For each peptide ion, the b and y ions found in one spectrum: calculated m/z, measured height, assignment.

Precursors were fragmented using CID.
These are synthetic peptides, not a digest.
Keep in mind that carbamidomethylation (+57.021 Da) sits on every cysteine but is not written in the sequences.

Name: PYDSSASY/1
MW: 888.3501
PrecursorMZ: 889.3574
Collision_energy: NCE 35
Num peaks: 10
261.123 4 b2+
376.150 100 b3+
427.182 2 y4+
463.182 46 b4+
514.214 12 y5+
550.214 20 b5+
621.251 44 b6+
629.241 5 y6+
708.284 53 b7+
792.305 3 y7+

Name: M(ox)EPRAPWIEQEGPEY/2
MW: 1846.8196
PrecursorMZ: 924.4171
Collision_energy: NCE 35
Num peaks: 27
408.177 17 y3+
465.198 24 y4+
530.239 12 b4+
594.241 14 y5+
601.276 23 b5+
627.800 5 b10++
692.322 12 b11++
698.329 5 b6+
720.832 10 b12++
722.299 24 y6+
737.852 2 y12++
769.359 11 b13++
786.378 100 y13++
833.880 99 b14++
850.899 6 y14++
851.342 39 y7+
884.408 46 b7+
964.426 18 y8+
997.492 60 b8+
1126.535 41 b9+
1150.505 2 y9+
1247.558 27 y10+
1254.594 35 b10+
1318.595 8 y11+
1383.636 65 b11+
1440.658 41 b12+
1571.749 10 y13+

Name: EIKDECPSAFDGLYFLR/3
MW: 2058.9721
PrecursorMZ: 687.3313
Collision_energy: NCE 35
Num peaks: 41
243.134 8 b2+
288.203 8 y2+
299.671 4 y4++
356.213 3 y5++
371.229 66 b3+
388.168 3 b6++
435.271 49 y3+
436.695 14 b7++
442.237 7 y7++
480.211 6 b8++
486.256 5 b4+
515.771 70 y8++
551.290 6 y9++
589.263 29 b10++
594.806 4 y10++
598.335 100 y4+
615.298 5 b5+
643.332 77 y11++
646.777 34 b11++
675.288 95 b12++
711.419 17 y5+
723.348 30 y12++
731.830 42 b13++
768.440 49 y6+
775.329 22 b6+
813.361 31 b14++
845.383 4 y14++
872.382 2 b7+
883.467 75 y7+
886.895 12 b15++
909.430 20 y15++
943.438 15 b16++
959.414 5 b8+
965.972 5 y16++
1030.536 90 y8+
1101.573 10 y9+
1177.519 2 b10+
1188.605 2 y10+
1285.658 2 y11+
1349.568 1 b12+
1445.688 2 y12+

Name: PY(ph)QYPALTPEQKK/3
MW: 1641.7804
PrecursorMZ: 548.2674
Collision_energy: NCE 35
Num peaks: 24
202.137 1 y3++
275.208 2 y2+
315.184 34 y5++
341.090 4 b2+
365.708 37 y6++
403.266 5 y3+
422.250 9 y7++
457.769 6 y8++
469.148 4 b3+
506.295 10 y9++
532.309 8 y4+
587.827 2 y10++
629.362 100 y5+
632.212 35 b4+
651.856 2 y11++
729.264 2 b5+
730.409 42 y6+
748.845 6 b12++
773.371 2 y12++
800.302 69 b6+
843.493 14 y7+
913.386 20 b7+
914.531 12 y8+
1014.433 4 b8+